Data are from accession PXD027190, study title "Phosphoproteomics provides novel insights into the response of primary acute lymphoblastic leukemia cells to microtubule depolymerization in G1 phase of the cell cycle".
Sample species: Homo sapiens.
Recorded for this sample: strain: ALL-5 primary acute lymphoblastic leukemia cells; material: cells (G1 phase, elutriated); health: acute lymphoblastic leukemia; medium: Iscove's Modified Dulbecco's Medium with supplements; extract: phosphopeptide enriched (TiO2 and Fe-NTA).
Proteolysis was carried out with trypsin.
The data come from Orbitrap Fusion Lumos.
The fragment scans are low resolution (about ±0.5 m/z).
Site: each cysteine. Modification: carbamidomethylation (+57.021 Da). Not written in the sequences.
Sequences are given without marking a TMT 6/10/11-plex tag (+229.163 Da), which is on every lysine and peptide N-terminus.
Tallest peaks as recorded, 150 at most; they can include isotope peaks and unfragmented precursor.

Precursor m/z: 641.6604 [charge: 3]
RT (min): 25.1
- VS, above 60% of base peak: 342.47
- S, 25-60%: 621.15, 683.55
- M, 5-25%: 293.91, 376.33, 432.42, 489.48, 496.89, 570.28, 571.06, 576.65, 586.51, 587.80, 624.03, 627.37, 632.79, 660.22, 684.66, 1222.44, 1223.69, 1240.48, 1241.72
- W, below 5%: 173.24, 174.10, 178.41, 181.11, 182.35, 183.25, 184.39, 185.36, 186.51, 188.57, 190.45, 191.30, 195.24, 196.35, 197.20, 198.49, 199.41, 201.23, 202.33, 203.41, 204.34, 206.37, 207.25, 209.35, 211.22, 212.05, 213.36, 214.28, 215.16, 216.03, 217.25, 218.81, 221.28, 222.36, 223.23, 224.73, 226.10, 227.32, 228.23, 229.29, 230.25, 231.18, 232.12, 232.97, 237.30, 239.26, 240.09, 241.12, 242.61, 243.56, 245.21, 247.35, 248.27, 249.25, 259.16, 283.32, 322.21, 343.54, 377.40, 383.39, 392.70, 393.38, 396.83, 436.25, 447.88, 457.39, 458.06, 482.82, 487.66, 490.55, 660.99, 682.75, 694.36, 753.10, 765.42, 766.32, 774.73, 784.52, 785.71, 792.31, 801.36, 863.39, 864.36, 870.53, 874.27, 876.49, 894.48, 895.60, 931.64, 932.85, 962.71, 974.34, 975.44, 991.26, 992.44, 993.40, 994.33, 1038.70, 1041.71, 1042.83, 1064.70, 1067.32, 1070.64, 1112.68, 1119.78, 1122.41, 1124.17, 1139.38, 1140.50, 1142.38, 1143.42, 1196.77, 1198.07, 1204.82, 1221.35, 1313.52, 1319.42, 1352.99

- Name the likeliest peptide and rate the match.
  HS[+79.9663]EEAEFTPPLK (99%)

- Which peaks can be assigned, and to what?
  293.91 is y3++, 342.47 is y4++, 376.33 is y1, 377.40 is y1 iso1, 383.39 is b5-H3PO4++, 396.83 is b4++, 432.42 is b5++, 447.88 is b6-H3PO4++, 457.39 is y6-H2O++, 489.48 is y2, 490.55 is y2 iso1, 496.89 is b6++, 570.28 is b7++, 586.51 is y3, 621.15 is b8++, 683.55 is y4, 684.66 is y4 iso1, 784.52 is y5, 863.39 is b5, 864.36 is b5 iso1, 992.44 is b6, 993.40 is b6 iso1, 1240.48 is b8

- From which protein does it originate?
  DNA-directed RNA polymerase I subunit RPA43 (POLR1F, Q3B726), residues 315 to 326.

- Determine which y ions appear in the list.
  y1, y2, y3, y4 and y5.

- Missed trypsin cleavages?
  None present.

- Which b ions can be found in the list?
  b4, b5, b6, b7 and b8.